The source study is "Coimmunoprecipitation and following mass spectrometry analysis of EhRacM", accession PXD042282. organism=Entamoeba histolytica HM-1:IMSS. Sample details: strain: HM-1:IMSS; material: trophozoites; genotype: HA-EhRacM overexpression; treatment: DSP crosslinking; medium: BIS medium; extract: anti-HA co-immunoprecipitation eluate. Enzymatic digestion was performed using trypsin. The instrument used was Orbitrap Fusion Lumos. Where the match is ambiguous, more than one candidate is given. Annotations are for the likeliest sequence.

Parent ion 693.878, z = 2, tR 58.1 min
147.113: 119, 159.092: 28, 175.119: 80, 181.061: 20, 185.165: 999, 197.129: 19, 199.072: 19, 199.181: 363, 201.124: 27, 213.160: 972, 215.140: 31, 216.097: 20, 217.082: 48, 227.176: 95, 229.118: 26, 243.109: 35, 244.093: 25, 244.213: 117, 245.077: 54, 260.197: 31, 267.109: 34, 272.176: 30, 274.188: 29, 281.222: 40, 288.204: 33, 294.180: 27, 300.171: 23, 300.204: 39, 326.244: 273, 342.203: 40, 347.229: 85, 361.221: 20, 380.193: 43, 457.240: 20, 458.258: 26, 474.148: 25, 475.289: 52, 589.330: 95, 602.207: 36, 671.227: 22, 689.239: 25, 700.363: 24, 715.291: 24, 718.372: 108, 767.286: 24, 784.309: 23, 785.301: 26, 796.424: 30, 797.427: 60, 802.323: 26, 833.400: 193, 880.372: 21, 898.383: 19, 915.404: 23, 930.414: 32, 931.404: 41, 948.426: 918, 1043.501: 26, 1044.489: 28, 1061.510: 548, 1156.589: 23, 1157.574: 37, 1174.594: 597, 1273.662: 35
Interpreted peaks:
* 147.113 = y1
* 185.165 = a2
* 199.181 = LI-CO internal
* 201.124 = SL internal
* 213.160 = b2
* 216.097 = QS internal
* 217.082 = DE-CO internal
* 227.176 = LI internal
* 229.118 = ID internal
* 243.109 = NQ internal
* 244.093 = EN internal
* 245.077 = DE internal
* 260.197 = y2
* 326.244 = b3
* 342.203 = LID internal
* 347.229 = y3
* 458.258 = y4-NH3
* 474.148 = DDEN internal
* 475.289 = y4
* 589.330 = y5
* 700.363 = y6-H2O
* 718.372 = y6
* 833.400 = y7
* 930.414 = y8-H2O
* 931.404 = y8-NH3
* 948.426 = y8
* 1043.501 = y9-H2O
* 1044.489 = y9-NH3
* 1061.510 = y9
* 1156.589 = y10-H2O
* 1157.574 = y10-NH3
* 1174.594 = y10
* 1273.662 = y11
Ranked matches:
  LVLIDDENQSLK [99%]
Modified residues: none
Molecular formula: C60H103N15O22
Matched intensity: 86%
Source protein: Myosin heavy chain (EHI_140720, C4M3P4)
Location: 804-815
Order not shown by the fragments: none